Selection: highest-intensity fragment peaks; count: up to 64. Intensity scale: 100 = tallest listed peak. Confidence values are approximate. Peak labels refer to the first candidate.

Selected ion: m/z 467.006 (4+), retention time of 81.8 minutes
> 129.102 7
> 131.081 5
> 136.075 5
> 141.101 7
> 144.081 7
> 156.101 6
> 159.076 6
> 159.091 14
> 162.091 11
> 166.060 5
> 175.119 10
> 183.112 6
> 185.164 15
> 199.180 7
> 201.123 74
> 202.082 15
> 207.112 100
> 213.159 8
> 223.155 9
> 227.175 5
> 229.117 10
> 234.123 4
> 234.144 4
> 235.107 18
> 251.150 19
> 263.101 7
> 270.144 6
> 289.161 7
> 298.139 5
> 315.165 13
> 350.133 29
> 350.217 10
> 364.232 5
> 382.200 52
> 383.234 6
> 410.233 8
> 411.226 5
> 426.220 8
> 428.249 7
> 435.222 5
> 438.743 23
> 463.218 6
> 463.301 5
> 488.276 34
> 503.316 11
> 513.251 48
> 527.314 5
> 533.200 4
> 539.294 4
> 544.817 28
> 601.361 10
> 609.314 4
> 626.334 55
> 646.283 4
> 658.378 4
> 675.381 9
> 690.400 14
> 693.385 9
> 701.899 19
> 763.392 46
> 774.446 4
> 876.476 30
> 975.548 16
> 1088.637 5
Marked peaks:
a2	207.112
int. IS	201.123
y5	626.334
y6(2+)	382.200
y4	513.251
y6	763.392
y8(2+)	488.276
y7	876.476
b3	350.133
y9(2+)	544.817
y7(2+)	438.743
y12(2+)	701.899
int. LH	251.150
b2	235.107
y8	975.548
int. LV-CO	185.164
int. SN	202.082
int. ISN	315.165
y10(2+)	601.361
int. VLH	350.217
y1	175.119
int. N[Deamidated]I	229.117
int. LH-CO	223.155
y12-NH3(2+)	693.385
int. LV	213.159
y3	426.220
int. LL-CO	199.180
int. FN[Deamidated]	263.101
y2	289.161
int. ISNL	428.249
b4	463.218
int. IS-H2O	183.112
y9	1088.637
int. LL	227.175
a4	435.222
int. LHL	364.232
int. LVLH	463.301
y5-NH3	609.314
y11(2+)	658.378
b6-H2O	646.283
Candidate: SFN[Deamidated]ISNLLVLHLSHNR (almost certain, 99%)
Matched intensity: 83%
Species: Homo sapiens
Precursor neutral mass: 1863.995 Da

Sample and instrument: Source organism: Homo sapiens. Sample details: material: lung tissue; clinical group: adjacent non-malignant lung tissue; method: nanoLC-MS/MS, Q Exactive Plus, data-dependent, label-free. Tandem mass spectra were obtained by HCD.